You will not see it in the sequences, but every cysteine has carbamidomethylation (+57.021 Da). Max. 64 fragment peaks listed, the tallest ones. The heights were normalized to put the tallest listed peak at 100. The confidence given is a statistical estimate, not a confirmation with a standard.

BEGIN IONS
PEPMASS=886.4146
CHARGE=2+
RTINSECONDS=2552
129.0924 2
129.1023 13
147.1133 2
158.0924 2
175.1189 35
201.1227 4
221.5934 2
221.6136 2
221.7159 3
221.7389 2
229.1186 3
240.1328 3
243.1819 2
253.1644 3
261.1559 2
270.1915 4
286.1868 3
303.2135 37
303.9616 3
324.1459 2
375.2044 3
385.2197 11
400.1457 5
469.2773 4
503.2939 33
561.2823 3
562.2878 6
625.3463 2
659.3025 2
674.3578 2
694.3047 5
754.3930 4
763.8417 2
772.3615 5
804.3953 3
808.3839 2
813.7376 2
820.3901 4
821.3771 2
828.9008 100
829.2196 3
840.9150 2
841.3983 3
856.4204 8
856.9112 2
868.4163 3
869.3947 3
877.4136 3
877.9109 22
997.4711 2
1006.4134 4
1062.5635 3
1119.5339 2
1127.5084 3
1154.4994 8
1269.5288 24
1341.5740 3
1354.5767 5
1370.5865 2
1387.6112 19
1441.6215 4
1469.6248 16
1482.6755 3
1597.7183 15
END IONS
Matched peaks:
- y1+, 175.1189
- y2+, 303.2135
- y4+, 503.2939
- y6+, 804.3953
- y8+, 1127.5084
- y10+, 1387.6112
- y10++, 694.3047
- y11++, 772.3615
- y12++, 828.9008
- b2+, 229.1186
- b3+, 385.2197
- b8+, 1154.4994
- b9+, 1269.5288
- b11+, 1469.6248
- b12+, 1597.7183
- y1-NH3+, 158.0924
- y2-NH3+, 286.1868
- y10-NH3+, 1370.5865
- y11-NH3++, 763.8417
- y12-NH3++, 820.3901
- a2+, 201.1227
- a11+, 1441.6215
- parent-H2O++, 877.4136
- parent-NH3++, 877.9109
- internal IR, 270.1915
Plausible peptides:
#1 DIRPYCYWDAEKR | 99%
Theoretical neutral mass: 1770.8148 Da | Intensity explained: 74% | Protein: Aspartate aminotransferase, cytoplasmic (Got1, P05201) | Residues: 155-167 | Taxon: Mus musculus | Precursor neutral mass: 1770.815 Da | Stretches of unproven order: P4-Y5, C6-Y7, A10-E11

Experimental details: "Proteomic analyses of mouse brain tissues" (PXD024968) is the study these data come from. Source organism: Mus musculus. The study examines brain proteome changes in a creatine transporter (Slc6a8) knockout mouse model of creatine transporter deficiency and the effect of intranasal dodecyl creatine ester treatment. Label-free proteomics was done on cortex, hippocampus, cerebellum, brain stem and muscle from wild-type, vehicle-treated knockout and treated knockout mice (8 per group). This run set holds vehicle-treated knockout and wild-type mice. Digestion enzyme: trypsin. Fragmentation was carried out by HCD, with Q Exactive HF as the instrument.